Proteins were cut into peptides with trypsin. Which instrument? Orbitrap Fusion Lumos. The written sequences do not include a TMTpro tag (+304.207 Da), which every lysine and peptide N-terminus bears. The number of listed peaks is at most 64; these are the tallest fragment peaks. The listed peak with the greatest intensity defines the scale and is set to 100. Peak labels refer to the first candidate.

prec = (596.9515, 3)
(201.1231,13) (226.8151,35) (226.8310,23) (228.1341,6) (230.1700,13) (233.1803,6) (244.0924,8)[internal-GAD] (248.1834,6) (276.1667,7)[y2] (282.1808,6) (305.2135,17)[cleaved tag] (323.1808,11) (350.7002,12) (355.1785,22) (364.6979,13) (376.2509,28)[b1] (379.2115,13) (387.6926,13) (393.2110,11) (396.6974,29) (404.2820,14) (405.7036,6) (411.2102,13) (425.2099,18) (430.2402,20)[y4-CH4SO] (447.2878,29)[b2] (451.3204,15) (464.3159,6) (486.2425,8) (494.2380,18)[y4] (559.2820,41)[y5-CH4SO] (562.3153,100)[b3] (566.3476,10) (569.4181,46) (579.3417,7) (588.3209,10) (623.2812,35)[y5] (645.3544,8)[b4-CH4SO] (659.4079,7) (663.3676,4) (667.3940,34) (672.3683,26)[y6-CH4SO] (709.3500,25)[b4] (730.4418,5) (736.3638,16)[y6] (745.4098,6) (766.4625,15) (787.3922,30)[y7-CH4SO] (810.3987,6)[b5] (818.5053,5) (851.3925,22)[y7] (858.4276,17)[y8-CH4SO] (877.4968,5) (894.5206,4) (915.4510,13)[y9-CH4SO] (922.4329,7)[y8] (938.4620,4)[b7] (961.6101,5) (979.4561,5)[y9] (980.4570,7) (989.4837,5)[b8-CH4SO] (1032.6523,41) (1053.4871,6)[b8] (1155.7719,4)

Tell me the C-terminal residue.
Arginine, R.

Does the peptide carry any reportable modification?
Yes, oxidation on M4 and oxidation on M12.

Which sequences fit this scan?
  AADM[+15.9949]TGADIEAM[+15.9949]TR - 0.99

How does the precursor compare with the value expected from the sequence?
Compared with the calculated m/z (596.9524), the error amounts to -1.5 ppm.